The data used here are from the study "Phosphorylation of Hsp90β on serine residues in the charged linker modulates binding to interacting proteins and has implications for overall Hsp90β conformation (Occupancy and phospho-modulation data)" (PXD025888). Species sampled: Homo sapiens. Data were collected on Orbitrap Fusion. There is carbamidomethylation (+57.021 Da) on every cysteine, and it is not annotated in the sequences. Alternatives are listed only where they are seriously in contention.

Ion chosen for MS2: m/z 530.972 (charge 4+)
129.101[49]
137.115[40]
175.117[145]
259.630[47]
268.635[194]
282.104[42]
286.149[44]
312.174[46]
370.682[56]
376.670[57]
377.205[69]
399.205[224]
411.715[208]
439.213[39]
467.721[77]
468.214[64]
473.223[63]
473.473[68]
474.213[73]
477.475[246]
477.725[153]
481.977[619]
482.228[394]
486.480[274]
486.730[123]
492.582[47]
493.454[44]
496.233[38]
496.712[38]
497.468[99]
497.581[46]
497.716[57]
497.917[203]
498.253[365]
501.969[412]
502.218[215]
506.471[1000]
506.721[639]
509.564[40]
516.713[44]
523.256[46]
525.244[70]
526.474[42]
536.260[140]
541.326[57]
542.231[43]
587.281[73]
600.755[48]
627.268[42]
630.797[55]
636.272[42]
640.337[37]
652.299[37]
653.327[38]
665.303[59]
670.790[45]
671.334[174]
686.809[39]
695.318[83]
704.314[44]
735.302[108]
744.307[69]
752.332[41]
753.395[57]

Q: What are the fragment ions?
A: y1 175.117, y2 312.174, y3 399.205, y4 536.260, y4++ 268.635, y5 665.303, y6 752.332, y6++ 376.670, y9++ 496.233, b2 286.149, y4-H2O++ 259.630, y6-NH3 735.302, b5-H3PO4 523.256, b6-H3PO4 652.299, b9-H3PO4++ 516.713, b11-H3PO4++ 600.755, b12-H3PO4++ 636.272, b14-H3PO4++ 744.307, parent-H3PO4++++ 506.471, parent-H3PO4++++ M+1 506.721

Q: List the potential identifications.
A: ERAPS[+79.9663]ERS[+79.9663]GPAASEHSHR
Chance of being right: 99%
Other candidates: none found

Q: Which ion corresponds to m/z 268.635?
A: Ion: y4++. m/z: 268.635. Corresponds to the last 4 residues (HSHR), charge 2+.